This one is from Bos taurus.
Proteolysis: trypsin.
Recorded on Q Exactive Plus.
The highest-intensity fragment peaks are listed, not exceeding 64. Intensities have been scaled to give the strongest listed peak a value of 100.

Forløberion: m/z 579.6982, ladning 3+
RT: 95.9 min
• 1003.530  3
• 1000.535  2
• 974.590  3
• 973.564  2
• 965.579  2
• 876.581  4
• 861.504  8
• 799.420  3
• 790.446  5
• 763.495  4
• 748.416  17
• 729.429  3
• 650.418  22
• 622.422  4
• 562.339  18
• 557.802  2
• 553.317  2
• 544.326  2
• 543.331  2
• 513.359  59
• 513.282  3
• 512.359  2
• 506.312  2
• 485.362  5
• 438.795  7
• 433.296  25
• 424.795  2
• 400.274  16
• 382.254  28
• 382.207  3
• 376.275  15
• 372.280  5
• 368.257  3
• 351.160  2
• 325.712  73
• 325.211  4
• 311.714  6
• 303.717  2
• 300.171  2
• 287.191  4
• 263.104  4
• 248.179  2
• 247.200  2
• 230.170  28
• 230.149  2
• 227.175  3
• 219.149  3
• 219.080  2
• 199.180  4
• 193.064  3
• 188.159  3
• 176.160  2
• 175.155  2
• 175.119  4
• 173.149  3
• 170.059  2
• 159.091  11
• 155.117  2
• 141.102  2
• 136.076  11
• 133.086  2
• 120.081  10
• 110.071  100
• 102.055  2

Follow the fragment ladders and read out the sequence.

The precursor at m/z 579.6982, charge 3+, has a neutral mass of 1736.073 Da.

Start at 19.018 (water plus a proton) and follow the y series from the C-terminus:
y1 376.275: +357.257 = K(+229.16)
y2 433.296: +57.021 = G
y3 562.339: +129.043 = E
y4 748.416: +186.077 = W
y5 861.504: +113.088 = L/I
y6 974.590: +113.086 = L/I
MH+ - last y ion: 762.49 = an open gap

The b series is read from the N-terminus and starts from a proton (1.007):
b1 287.191: +286.184 = G with the terminal +229.16
b2 400.274: +113.083 = L/I
b3 513.359: +113.085 = L/I
b4 650.418: +137.059 = H
b5 763.495: +113.077 = L/I
b6 876.581: +113.086 = L/I

The match is (tmt)-GLLHLLLWEGK(tmt) (calculated mass 1736.075 Da). The ladders do not distinguish L from I.

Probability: 99%
Explained peaks: 102.06 (imm. E); 110.07 (imm. H); 159.09 (imm. W); 199.18 (int. LL-CO); 227.18 (int. LL); 230.17 (cleaved tag); 287.19 (b1); 300.17 (int. LW); 325.71 (b4^2); 372.28 (a2); 376.28 (y1); 382.25 (b5^2); 400.27 (b2); 433.30 (y2); 438.80 (b6^2); 485.36 (a3); 513.36 (b3); 544.33 (y3-H2O); 562.34 (y3); 622.42 (a4); 650.42 (b4); 748.42 (y4); 763.50 (b5); 861.50 (y5); 876.58 (b6); 974.59 (y6)